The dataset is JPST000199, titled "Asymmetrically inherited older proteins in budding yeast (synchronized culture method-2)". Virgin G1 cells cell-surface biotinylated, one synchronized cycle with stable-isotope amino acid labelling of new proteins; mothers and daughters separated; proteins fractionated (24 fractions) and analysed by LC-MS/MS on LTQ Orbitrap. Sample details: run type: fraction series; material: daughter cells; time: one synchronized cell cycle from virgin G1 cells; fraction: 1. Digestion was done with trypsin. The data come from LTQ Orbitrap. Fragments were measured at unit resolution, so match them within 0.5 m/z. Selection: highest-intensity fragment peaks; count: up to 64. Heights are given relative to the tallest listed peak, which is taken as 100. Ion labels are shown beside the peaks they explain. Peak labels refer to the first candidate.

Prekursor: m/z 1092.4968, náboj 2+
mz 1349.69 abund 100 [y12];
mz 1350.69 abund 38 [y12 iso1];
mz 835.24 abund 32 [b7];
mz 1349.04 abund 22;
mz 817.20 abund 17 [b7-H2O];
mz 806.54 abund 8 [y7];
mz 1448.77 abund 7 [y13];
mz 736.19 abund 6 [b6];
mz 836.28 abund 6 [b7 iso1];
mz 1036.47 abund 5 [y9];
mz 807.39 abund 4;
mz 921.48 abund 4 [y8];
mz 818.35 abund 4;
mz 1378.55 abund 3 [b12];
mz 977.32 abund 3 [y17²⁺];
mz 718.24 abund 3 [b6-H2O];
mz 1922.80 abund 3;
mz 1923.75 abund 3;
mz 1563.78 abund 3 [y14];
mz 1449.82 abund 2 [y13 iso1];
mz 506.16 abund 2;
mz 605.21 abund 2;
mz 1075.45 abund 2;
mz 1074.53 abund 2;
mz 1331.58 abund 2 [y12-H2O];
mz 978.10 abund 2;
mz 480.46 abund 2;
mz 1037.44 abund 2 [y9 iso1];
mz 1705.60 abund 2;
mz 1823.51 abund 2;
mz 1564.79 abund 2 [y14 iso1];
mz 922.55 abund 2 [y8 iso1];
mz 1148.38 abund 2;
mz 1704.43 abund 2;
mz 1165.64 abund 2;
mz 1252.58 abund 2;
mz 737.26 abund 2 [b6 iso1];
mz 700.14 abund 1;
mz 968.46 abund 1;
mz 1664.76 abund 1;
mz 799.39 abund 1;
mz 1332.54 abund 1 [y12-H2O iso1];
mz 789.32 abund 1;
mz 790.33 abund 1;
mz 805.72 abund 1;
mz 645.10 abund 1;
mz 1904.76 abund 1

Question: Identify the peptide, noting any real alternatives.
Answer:
* MVC[Carbamidomethyl]ETDVPSEDDPTQLVSR[Label:13C(6)] | 99%

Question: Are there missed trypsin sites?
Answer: None were missed.

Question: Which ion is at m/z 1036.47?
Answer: Assignment for m/z 1036.47: y9, i.e. the last 9 residues (DDPTQLVSR), charge 1+.

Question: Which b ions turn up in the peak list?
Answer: b6, b7 and b12.

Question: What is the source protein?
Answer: DNA-directed RNA polymerase II subunit RPB1 (RPO21, P04050), residues 146 to 164.